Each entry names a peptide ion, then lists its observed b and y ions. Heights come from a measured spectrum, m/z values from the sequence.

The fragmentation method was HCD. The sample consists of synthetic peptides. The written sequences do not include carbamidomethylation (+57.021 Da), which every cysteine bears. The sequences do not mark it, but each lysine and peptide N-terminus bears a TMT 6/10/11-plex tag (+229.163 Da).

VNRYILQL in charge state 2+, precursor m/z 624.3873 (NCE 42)
> 132.102  0.53 = y1
> 260.160  0.44 = y2
> 329.239  0.76 = b1
> 381.727  0.88 = b4++
> 438.269  1.00 = b5++
> 443.282  0.38 = b2
> 494.811  0.56 = b6++
> 558.840  0.62 = b7++
> 599.383  0.38 = b3
> 762.446  0.26 = b4
> 805.493  0.24 = y6
> 875.530  0.32 = b5
> 919.536  0.38 = y7
> 988.614  0.38 = b6

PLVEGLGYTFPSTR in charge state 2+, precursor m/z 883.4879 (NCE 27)
> 175.119  0.33 = y1
> 276.167  0.05 = y2
> 327.223  0.02 = b1
> 363.199  0.04 = y3
> 440.307  0.72 = b2
> 460.251  0.59 = y4
> 539.375  1.00 = b3
> 607.320  0.18 = y5
> 668.418  0.86 = b4
> 708.367  0.18 = y6
> 725.440  0.19 = b5
> 838.524  0.44 = b6
> 871.431  0.12 = y7
> 895.545  0.19 = b7
> 928.452  0.44 = y8
> 1041.536  0.11 = y9
> 1058.608  0.15 = b8
> 1098.558  0.58 = y10
> 1159.656  0.13 = b9
> 1227.600  0.42 = y11
> 1306.724  0.24 = b10
> 1326.669  0.21 = y12
> 1439.753  0.08 = y13

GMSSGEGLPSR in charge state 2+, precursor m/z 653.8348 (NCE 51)
> 175.119  1.00 = y1
> 262.151  0.08 = y2
> 287.192  0.69 = b1
> 359.204  0.34 = y3
> 418.232  0.42 = b2
> 472.288  0.05 = y4
> 505.264  0.33 = b3
> 529.309  0.26 = y5
> 592.296  0.33 = b4
> 649.318  0.59 = b5
> 715.373  0.03 = y7
> 778.360  0.52 = b6
> 802.405  0.04 = y8
> 835.382  0.39 = b7
> 889.437  0.03 = y9

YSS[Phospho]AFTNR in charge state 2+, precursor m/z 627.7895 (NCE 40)
> 175.119  1.00 = y1
> 289.162  0.20 = y2
> 390.210  0.17 = y3
> 393.234  0.56 = b1
> 480.266  0.18 = b2
> 537.278  0.13 = y4
> 608.315  0.24 = y5
> 865.369  0.03 = b5

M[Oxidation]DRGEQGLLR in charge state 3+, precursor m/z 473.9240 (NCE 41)
> 175.119  1.00 = y1
> 288.203  0.18 = y2
> 401.287  0.08 = y3
> 458.309  0.61 = y4
> 464.770  0.37 = y8++
> 510.243  0.08 = b7++
> 522.283  0.34 = y9++
> 586.367  0.39 = y5
> 715.410  0.14 = y6
> 772.431  0.52 = y7

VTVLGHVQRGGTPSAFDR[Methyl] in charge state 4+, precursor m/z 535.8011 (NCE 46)
> 189.135  0.73 = y1
> 226.119  0.08 = y3++
> 304.162  0.07 = y2
> 329.239  0.48 = b1
> 353.680  0.02 = y6++
> 404.203  0.02 = y7++
> 418.763  0.07 = b6++
> 430.286  1.00 = b2
> 451.230  0.07 = y3
> 522.267  0.11 = y4
> 529.355  0.53 = b3
> 603.305  0.06 = y11++
> 609.299  0.19 = y5
> 642.439  0.18 = b4
> 652.839  0.17 = y12++
> 699.460  0.29 = b5
> 706.352  0.15 = y6
> 717.923  0.02 = b12++
> 749.879  0.06 = y14++
> 806.421  0.03 = y15++
> 864.421  0.03 = y8
> 921.442  0.10 = y9